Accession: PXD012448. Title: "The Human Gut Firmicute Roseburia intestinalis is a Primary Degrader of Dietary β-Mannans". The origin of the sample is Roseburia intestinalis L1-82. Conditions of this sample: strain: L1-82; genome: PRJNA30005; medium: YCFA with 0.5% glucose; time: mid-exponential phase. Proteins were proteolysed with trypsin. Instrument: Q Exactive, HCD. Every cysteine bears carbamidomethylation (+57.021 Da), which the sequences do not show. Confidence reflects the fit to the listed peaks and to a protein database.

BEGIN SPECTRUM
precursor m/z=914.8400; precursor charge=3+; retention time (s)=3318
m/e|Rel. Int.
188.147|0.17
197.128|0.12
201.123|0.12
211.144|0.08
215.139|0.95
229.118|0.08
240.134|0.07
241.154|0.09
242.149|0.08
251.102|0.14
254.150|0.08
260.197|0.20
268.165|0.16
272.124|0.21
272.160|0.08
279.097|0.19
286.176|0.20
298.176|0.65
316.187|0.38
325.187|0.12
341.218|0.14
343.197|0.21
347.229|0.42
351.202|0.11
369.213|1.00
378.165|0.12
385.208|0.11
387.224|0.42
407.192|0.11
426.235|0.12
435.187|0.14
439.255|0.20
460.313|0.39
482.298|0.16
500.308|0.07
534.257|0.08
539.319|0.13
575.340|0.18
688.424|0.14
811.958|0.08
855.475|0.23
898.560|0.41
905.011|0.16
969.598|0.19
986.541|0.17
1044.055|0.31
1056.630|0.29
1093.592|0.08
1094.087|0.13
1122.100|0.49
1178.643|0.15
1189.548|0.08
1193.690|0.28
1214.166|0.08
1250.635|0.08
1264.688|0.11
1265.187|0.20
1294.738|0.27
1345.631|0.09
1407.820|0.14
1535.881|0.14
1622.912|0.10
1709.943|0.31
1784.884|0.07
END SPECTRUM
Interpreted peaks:
y2 +LK: 260.197
y3 +S: 347.229
y4 +I: 460.313
y5 +D: 575.340
y6 +L: 688.424
y8 +PI: 898.560
y9 +A: 969.598
y10 +S: 1056.630
y11 +H: 1193.690
y12 +T: 1294.738
y13 +L: 1407.820
y15 +GA: 1535.881
y16 +S: 1622.912
y16^2: 811.958
y17 +S: 1709.943
y17^2: 855.475
y18^2 +V: 905.011
y19^2 +Y: 986.541
y20^2 +D: 1044.055
y21^2 +V: 1093.592
y22^2 +G: 1122.100
y23^2 +L: 1178.643
y24^2 +A: 1214.166
y25^2 +T: 1264.688
b2 +TI: 215.139
b3 +T: 316.187
b4 +A: 387.224
b5 +L: 500.308
b2-18: 197.128
b3-18: 298.176
b4-18: 369.213
b5-18: 482.298
b6-18: 539.319
int. IS: 201.123
int. PI: 211.144
int. LD: 229.118
int. ALG: 242.149
int. DY-28: 251.102
int. ITA-18: 268.165
int. GVD: 272.124
int. DY: 279.097
int. ITA: 286.176
int. ALGV: 341.218
int. TALG: 343.197
int. VDY: 378.165
int. LGVD: 385.208
int. GVDY: 435.187
int. PILD: 439.255
y21^2 iso1: 1094.087
y25^2 iso1: 1265.187
Interpretation: TITALGVDYVSSGALTHSAPILDISLK
Estimated confidence: 0.99
Could also be: none
Modifications: none
Calculated monoisotopic mass: 2741.4851 Da
Error: +4.8 ppm
Bond coverage: 22 of 26
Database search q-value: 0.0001
Source protein: Probable nicotinate-nucleotide pyrophosphorylase [carboxylating] (nadC, A0AAQ2UAS2)
Organism: Roseburia intestinalis
Neutral mass: 2741.498 Da
Order taken from the database: T1-I2, G13-A14, P20-I21, L26-K27